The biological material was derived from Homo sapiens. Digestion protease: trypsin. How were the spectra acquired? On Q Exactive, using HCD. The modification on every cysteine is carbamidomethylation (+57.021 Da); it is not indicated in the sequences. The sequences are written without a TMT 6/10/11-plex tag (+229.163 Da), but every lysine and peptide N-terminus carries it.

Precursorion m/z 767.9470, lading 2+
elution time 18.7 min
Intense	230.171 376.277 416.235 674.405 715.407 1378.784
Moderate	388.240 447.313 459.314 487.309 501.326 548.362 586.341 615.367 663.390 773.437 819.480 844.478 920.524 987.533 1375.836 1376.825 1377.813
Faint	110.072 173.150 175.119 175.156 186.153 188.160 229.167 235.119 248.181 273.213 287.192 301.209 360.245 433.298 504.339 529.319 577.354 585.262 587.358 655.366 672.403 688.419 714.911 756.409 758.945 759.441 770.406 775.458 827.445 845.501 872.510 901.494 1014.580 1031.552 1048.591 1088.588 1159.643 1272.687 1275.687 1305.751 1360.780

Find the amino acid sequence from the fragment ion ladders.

The precursor ion at m/z 767.9470 carries charge 2+, so its neutral mass is 1533.879 Da.

y series (read from the C-terminus; start 19.018, water plus a proton):
y1 376.277: +357.259 = K(+229.16)
y2 447.313: +71.036 = A
y3 548.362: +101.049 = T
y4 663.390: +115.028 = D
y 819.480: +156.090 = a gap that could be R, or G + V
y 920.524: +101.044 = T
y 1048.591: +128.067 = Q
Last y -> MH+ (whole peptide): 486.30 = a gap that could be A + W, or R + T, after taking off the terminal +229.16

b series, read from the N-terminus, beginning at a proton (1.007):
b1 287.192: +286.185 = G with the terminal +229.16
b2 388.240: +101.048 = T
b3 487.309: +99.069 = V
b4 615.367: +128.058 = Q
b6 773.437: +158.070 = a gap that could be A + S, or G + T
b7 872.510: +99.073 = V
b8 987.533: +115.023 = D
b9 1088.588: +101.055 = T
From the last b ion to the whole peptide (MH+, less water): 428.29 = a gap that could be A + K(+229.16)

Across the two ladders, b 773.437 to the complement of y 819.480: 57.02 = G

Peptide: GTVQTGVDTAK | calculated mass: 1533.877 Da.

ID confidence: 99%
What each peak is: 376.28 y(1), 447.31 y(2), 548.36 y(3), 663.39 y(4), 819.48 y(6), 920.52 y(7), 1048.59 y(8), 287.19 b(1), 388.24 b(2), 487.31 b(3), 615.37 b(4), 773.44 b(6), 872.51 b(7), 987.53 b(8), 1088.59 b(9), 1031.55 y(8)-NH3, 756.41 b(6)-NH3, 360.25 a(2), 459.31 a(3), 758.95 precursor-H2O++, 759.44 precursor-NH3++, 230.17 cleaved tag